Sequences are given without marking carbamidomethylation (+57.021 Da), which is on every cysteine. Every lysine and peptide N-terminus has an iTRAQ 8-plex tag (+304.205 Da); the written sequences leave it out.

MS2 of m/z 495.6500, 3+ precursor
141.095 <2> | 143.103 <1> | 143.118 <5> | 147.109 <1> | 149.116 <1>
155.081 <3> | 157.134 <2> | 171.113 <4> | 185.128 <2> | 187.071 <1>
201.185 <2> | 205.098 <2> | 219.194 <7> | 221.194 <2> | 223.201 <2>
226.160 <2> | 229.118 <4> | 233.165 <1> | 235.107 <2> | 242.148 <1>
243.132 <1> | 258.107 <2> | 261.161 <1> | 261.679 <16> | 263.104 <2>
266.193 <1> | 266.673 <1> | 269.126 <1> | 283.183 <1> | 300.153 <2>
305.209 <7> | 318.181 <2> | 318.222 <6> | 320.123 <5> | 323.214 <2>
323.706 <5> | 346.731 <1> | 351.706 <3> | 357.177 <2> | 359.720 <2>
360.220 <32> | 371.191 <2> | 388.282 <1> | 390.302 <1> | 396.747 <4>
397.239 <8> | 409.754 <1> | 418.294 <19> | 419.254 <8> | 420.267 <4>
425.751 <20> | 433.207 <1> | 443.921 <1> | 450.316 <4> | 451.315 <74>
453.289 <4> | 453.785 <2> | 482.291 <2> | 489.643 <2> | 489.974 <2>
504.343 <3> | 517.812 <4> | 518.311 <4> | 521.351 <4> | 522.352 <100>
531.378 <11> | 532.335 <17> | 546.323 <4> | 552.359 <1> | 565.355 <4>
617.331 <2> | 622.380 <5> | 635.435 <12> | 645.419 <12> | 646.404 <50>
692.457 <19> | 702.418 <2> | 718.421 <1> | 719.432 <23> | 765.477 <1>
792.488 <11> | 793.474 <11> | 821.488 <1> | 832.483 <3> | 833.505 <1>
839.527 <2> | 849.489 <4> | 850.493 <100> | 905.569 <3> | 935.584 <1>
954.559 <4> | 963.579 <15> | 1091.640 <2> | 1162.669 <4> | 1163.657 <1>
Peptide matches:
* IIDFGLAK [80%]
* LIDFGIAK [15%]
Mass alone cannot separate the I and L versions.
Precursor neutral mass: 1483.928 Da
Ion assignments (first sequence): y1 (451.315), y1(2+) (226.160), y2 (522.352), y2(2+) (261.679), y3 (635.435), y3(2+) (318.222), y4 (692.457), y4(2+) (346.731), y5 (839.527), y5(2+) (420.267), y6 (954.559), b1 (418.294), b2 (531.378), b3 (646.404), b4 (793.474), b5 (850.493), b6 (963.579), y2-18 (504.343), b5-18 (832.483), a1 (390.302), a4 (765.477), a6 (935.584), prec-18(3+) (489.643), prec-17(3+) (489.974), int. GL-28 (143.118), int. LA-28 (157.134), int. GL (171.113), int. LA (185.128), int. FG (205.098), int. ID (229.118), int. GLA (242.148), int. FGL (318.181), int. DFG (320.123), int. IDFG (433.207), whole tag (305.209)

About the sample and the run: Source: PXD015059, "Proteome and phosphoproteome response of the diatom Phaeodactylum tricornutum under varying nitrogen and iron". Derived from Phaeodactylum tricornutum. Sample details: material: cells. Protease for the digest: trypsin. The experiment used LTQ Orbitrap Velos as its mass spectrometer.